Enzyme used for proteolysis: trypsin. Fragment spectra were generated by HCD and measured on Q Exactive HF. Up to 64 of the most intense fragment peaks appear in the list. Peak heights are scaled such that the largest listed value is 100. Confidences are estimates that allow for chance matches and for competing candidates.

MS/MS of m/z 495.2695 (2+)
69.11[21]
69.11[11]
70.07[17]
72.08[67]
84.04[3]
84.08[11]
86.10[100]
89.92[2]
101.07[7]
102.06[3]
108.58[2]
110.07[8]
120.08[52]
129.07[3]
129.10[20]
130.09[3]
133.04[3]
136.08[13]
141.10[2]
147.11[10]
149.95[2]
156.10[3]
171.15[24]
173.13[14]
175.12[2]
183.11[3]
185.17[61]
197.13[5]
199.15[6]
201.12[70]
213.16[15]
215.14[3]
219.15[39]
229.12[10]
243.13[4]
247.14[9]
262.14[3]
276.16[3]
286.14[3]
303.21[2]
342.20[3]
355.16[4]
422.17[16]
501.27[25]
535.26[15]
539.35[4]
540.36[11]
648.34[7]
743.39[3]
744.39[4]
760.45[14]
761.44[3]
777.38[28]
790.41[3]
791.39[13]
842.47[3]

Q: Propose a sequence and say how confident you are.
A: LVEIIC[Carbamidomethyl]DK
Match probability: 99%

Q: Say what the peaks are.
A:
imm. L/I 86.10
internal VE-CO 201.12
imm. V 72.08
a2 185.17
y6 777.38
y1-H2O 129.10
y3 422.17
b2 213.16
y4 535.26
imm. K-NH3 84.08
internal VE 229.12
y1 147.11
y5 648.34
internal EI 243.13
y2 262.14
imm. E-H2O 84.04
b3 342.20
internal EI-CO 215.14
imm. E 102.06
y1-NH3 130.09
imm. C(cam) 133.04

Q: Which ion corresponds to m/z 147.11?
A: What appears at m/z 147.11 is y1, namely the last residue (K), charge 1+.